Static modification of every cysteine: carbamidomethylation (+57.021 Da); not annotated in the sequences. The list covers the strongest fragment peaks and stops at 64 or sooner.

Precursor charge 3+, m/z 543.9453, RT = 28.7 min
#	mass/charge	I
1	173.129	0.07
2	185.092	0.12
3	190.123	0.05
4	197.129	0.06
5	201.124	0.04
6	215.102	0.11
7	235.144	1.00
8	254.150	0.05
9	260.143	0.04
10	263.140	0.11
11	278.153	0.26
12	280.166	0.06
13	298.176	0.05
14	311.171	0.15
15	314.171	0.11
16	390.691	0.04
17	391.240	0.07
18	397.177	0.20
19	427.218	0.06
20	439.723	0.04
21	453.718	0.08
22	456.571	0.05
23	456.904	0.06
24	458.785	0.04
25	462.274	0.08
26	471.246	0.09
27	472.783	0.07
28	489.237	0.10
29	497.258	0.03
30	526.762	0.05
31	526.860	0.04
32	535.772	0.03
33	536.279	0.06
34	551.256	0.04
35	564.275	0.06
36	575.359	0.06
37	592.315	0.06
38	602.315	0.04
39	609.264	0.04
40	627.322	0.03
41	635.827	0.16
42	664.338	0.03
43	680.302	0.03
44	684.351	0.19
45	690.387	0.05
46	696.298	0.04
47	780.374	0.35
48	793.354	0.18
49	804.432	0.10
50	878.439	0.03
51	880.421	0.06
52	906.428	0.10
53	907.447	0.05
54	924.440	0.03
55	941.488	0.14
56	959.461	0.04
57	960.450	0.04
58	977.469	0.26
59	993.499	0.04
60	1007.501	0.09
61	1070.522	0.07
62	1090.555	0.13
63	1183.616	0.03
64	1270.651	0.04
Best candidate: YVPSLEHNDIALMK
Reliability: good, 90%
Modifications: none; Chemical formula: C73H116N18O22S; Calculated mass: 1628.8232 Da; Mass error: -5.6 ppm; Bonds covered: 11 of 13; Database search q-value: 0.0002; From protein: Acrosin (ACR, M3XRX2); Protein positions: 135-148; Neutral mass: 1628.814 Da; Residues the ladder does not order: Y1-V2, M13-K14
Fragment ions:
* 278.153 = y2
* 391.240 = y3
* 462.274 = y4
* 575.359 = y5
* 690.387 = y6
* 804.432 = y7
* 941.488 = y8
* 471.246 = y8²⁺
* 1070.522 = y9
* 535.772 = y9²⁺
* 1183.616 = y10
* 592.315 = y10²⁺
* 1270.651 = y11
* 635.827 = y11²⁺
* 684.351 = y12²⁺
* 456.571 = y12³⁺
* 263.140 = b2
* 260.143 = y2-H2O
* 526.762 = y9-H2O²⁺
* 627.322 = y11-NH3²⁺
* 235.144 = a2
* 173.129 = internal-SL-CO
* 185.092 = internal-PS
* 197.129 = internal-VP
* 201.124 = internal-SL
* 280.166 = internal-PSL-H2O
* 298.176 = internal-PSL
* 427.218 = internal-PSLE
* 564.275 = internal-PSLEH
* 456.904 = y12³⁺ M+1

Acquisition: The sample derives from Mustela nigripes. Digestion of the proteins employed trypsin.